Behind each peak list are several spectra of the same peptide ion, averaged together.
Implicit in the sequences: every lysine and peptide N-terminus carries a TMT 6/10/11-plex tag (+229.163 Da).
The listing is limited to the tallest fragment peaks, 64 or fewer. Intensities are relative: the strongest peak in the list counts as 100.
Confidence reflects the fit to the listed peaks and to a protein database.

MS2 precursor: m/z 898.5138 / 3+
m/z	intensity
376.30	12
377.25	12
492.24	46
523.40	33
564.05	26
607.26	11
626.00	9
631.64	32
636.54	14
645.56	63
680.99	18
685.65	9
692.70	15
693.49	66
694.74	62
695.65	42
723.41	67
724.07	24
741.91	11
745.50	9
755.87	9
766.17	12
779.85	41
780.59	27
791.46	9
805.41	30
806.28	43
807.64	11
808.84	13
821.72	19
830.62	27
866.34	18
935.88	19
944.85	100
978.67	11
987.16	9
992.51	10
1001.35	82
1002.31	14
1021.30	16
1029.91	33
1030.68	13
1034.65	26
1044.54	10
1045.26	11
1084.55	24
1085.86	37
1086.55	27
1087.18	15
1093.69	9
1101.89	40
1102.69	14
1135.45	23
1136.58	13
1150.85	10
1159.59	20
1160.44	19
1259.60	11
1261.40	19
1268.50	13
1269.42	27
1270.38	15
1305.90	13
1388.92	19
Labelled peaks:
376.30,y1
492.24,b2
523.40,y2
564.05,b5²⁺
636.54,y3 or b6-H2O²⁺
645.56,b6²⁺
693.49,y4
723.41,b8²⁺
779.85,b9²⁺
830.62,b10²⁺
944.85,b12²⁺
1001.35,b13²⁺
1029.91,b14²⁺
1034.65,y7
1044.54,y14²⁺
1085.86,b15²⁺
1101.89,y15²⁺
1159.59,b16²⁺ or y16²⁺
1305.90,y10
Shortlist:
#1 FDNKYYVGLTNNLGLFK, probability 0.99
Mods: only the fixed ones | Calculated mass: 2692.5197 Da | Cleavages seen: 13 of 16 | Order taken from the database: F1-D2, K4-Y5

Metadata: The sample is from Zea mays. Fragmentation by CID. Fragment tolerance: 0.5 m/z.